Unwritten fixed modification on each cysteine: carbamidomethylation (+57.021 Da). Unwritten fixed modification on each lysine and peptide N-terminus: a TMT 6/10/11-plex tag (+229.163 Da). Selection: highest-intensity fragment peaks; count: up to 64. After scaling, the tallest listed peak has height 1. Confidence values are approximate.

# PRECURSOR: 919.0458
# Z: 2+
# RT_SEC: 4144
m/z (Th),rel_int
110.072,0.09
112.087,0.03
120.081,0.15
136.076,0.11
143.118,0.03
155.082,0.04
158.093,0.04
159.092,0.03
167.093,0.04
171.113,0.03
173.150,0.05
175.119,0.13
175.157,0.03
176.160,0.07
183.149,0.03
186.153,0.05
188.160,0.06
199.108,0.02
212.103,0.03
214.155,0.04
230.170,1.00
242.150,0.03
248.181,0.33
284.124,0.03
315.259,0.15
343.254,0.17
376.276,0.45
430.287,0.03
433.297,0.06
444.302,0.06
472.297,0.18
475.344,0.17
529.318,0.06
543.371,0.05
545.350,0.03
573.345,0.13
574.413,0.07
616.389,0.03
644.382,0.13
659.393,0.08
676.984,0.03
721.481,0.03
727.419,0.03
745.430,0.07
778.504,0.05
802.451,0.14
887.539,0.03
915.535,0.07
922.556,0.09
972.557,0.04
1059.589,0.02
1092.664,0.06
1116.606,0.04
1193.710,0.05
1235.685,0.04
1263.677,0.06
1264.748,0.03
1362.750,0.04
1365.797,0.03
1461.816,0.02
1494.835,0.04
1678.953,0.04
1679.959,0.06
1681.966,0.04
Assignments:
376.276 y1
475.344 y2
574.413 y3
721.481 y4
778.504 y5
922.556 y7
1092.664 y9
1193.710 y10
1264.748 y11
1365.797 y12
1494.835 y13
343.254 b1
472.297 b2
573.345 b3
644.382 b4
745.430 b5
802.451 b6
915.535 b7
972.557 b8
1059.589 b9
1116.606 b10
1263.677 b11
1362.750 b12
1461.816 b13
727.419 b5-H2O
315.259 a1
444.302 a2
545.350 a3
616.389 a4
887.539 a7
1235.685 a11
143.118 int. GL-CO
171.113 int. GL
120.081 Imm-F
230.170 whole tag
First choice: IETATGLGSGFVVK
Confidence: 99%
Other possibilities: none found
Modifications: only the fixed ones; Precursor mass error: +0.4 ppm; Residues whose order the peaks leave open: none

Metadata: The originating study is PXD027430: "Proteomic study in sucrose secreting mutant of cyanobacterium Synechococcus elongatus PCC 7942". The biological source of the sample is Synechococcus elongatus PCC 7942 = FACHB-805. Experimental condition: strain: PCC 7942. Peptides were produced with trypsin as the protease. The instrument was Q Exactive HF.